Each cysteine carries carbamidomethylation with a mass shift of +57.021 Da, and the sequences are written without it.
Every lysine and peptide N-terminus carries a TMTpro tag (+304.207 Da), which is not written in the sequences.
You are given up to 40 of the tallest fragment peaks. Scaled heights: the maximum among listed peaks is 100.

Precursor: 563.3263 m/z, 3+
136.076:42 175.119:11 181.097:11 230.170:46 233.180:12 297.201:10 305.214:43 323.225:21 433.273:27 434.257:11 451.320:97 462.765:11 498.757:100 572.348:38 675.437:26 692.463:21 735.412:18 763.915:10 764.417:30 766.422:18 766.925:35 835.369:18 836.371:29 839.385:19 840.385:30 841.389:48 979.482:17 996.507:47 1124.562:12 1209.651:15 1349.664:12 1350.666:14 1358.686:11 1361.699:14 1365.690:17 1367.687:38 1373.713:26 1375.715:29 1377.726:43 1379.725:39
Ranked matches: {"QRYEDQLK": "99%"}
Mods: only the fixed ones
Error: +1.2 ppm
Share of listed intensity explained: 44%
Cleavages seen: 4 of 7
Neutral mass: 1686.957 Da
Peak annotations:
136.076 42 imm. Y
175.119 11 ?
181.097 11 ?
230.170 46 ?
233.180 12 ?
297.201 10 ?
305.214 43 whole tag
323.225 21 ?
433.273 27 b1
434.257 11 ?
451.320 97 y1
462.765 11 ?
498.757 100 b5++
572.348 38 b2-NH3
675.437 26 y3-NH3
692.463 21 y3
735.412 18 b3-NH3
763.915 10 ?
764.417 30 ?
766.422 18 ?
766.925 35 ?
835.369 18 ?
836.371 29 ?
839.385 19 ?
840.385 30 ?
841.389 48 ?
979.482 17 b5-NH3
996.507 47 b5
1124.562 12 b6
1209.651 15 ?
1349.664 12 ?
1350.666 14 ?
1358.686 11 ?
1361.699 14 ?
1365.690 17 ?
1367.687 38 ?
1373.713 26 ?
1375.715 29 ?
1377.726 43 ?
1379.725 39 ?

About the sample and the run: This one is from Mus musculus. The sample: run type: fraction series; material: leukemia cells from xenograft; health: CRLF2-rearranged Ph-like B-cell acute lymphoblastic leukemia; treatment: ruxolitinib in vivo; extract: TiO2 phosphopeptide enrichment; mixed channels: ruxolitinib 0, 3, 7, 28, 56 days in two xenograft models; fraction: 20. Peptides were generated by digestion with trypsin. Run on Q Exactive HF, fragmented with HCD.